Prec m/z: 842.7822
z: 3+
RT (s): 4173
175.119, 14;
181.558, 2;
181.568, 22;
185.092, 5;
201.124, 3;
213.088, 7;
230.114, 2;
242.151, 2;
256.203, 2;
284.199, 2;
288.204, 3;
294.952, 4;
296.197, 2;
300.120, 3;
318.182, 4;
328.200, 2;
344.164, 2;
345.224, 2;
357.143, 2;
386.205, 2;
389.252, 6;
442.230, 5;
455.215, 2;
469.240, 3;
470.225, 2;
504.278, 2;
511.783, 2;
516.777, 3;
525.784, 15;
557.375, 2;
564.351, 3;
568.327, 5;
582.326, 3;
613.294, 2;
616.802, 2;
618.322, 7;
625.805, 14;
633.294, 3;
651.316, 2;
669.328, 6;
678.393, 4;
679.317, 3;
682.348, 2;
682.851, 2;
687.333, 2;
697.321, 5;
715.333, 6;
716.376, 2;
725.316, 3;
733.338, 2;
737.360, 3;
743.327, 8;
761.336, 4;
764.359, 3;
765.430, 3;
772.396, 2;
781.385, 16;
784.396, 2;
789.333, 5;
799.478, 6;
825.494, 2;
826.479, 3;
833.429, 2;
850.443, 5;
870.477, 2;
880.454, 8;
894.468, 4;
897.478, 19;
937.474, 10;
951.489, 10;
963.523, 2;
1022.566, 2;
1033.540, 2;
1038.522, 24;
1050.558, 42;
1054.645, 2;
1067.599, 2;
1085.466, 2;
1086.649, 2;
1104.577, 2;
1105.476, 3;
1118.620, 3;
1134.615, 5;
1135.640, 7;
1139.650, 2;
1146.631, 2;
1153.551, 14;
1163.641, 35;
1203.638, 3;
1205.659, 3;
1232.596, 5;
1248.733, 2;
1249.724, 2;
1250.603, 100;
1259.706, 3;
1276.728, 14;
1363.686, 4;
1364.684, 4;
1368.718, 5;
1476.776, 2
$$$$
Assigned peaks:
175.12: y1
288.20: y2
389.25: y3
504.28: y4
618.32: y5
781.39: y6
894.47: y7
951.49: y8
1038.52: y9
1153.55: y10
1250.60: y11
625.81: y11 2+
1363.69: y12
682.35: y12 2+
1476.78: y13
201.12: b2
564.35: b5
678.39: b6
765.43: b7
880.45: b8
1050.56: b9
525.78: b9 2+
1163.64: b10
582.33: b10 2+
1276.73: b11
764.36: y6-NH3
1232.60: y11-H2O
616.80: y11-H2O 2+
296.20: b3-H2O
1033.54: b9-NH3
516.78: b9-H2O 2+
1259.71: b11-NH3
1022.57: a9
1248.73: a11
185.09: int(PD-CO)
213.09: int(PD)
256.20: int(K(+42.01)L-CO)
284.20: int(K(+42.01)L)
300.12: int(PDS)
357.14: int(PDSG)
470.23: int(PDSGL)
682.85: y12 2+ isotope
1364.68: y12 isotope
Best candidate: ISIIHNSDK(+42.01)LLPDSGLYNDTLR 0.99
Theoretical neutral mass: 2525.3126 Da
Precursor mass error: +4.8 ppm
Intensity explained: 65%
Backbone bonds with an ion: 18 of 21
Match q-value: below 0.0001
Protein's organism: Saccharomyces cerevisiae
Measured neutral mass: 2525.325 Da
Stretches of unproven order: I1-S2, I3-H5

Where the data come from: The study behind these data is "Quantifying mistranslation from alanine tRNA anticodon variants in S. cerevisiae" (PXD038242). Species sampled: Saccharomyces cerevisiae. Sample details: material: cells; medium: medium lacking leucine and uracil. The sample was digested using trypsin. Which instrument and fragmentation? Orbitrap Eclipse and HCD.